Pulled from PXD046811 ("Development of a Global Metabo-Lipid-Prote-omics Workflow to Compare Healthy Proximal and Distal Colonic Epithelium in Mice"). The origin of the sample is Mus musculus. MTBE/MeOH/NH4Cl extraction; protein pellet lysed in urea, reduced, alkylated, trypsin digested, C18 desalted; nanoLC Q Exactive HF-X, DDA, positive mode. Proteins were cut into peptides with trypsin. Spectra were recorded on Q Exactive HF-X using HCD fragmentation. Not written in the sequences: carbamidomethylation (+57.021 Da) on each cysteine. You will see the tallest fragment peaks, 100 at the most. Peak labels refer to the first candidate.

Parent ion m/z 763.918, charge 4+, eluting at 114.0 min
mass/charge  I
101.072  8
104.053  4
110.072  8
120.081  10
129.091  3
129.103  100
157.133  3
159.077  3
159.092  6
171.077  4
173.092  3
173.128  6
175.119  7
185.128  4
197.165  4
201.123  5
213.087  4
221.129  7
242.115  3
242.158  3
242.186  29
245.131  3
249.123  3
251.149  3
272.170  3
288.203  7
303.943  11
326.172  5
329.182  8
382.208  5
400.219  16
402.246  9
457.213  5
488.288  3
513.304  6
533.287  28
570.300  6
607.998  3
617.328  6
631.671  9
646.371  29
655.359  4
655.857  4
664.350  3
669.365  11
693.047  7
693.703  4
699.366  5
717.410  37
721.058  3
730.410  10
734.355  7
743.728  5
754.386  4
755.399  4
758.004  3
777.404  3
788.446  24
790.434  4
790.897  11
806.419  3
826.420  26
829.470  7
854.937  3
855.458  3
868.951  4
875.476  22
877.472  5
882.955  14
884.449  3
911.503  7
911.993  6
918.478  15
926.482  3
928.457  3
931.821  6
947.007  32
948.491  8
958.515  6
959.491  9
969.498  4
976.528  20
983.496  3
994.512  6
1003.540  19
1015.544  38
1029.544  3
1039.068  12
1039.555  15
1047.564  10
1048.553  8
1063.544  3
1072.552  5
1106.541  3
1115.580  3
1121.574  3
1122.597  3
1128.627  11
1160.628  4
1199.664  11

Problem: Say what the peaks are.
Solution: imm. M at 104.053, imm. H at 110.072, imm. F at 120.081, internal AL-28 at 157.133, internal SA at 159.077, internal AT at 173.092, y1 at 175.119, internal AL at 185.128, internal PD at 213.087, b2 at 242.186, internal IM at 245.131, y2 at 288.203, internal PDI at 326.172, y3 at 402.246, internal PDIM at 457.213, y4 at 533.287, b15^3 at 570.300, b16^3 at 607.998, b17^3 at 631.671, y5 at 646.371, b18^3 at 669.365, b19^3 at 693.047, y6 at 717.410, y7 at 788.446, b15^2 at 854.937, y8 at 875.476, b17^2 at 947.007, y9-18 at 958.515, y9-17 at 959.491, y9 at 976.528, b18^2 at 1003.540, y10-18 at 1029.544, b19^2 at 1039.068, y10 at 1047.564, y20-17^2 at 1063.544

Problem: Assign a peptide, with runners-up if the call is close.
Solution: LKPDIMIVHGDRFDALALATSAALMNIR (0.99)

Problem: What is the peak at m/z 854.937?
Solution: At m/z 854.937: b15^2, corresponding to the first 15 residues (LKPDIMIVHGDRFDA), charge 2+.

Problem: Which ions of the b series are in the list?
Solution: b2, b15, b16, b17, b18 and b19.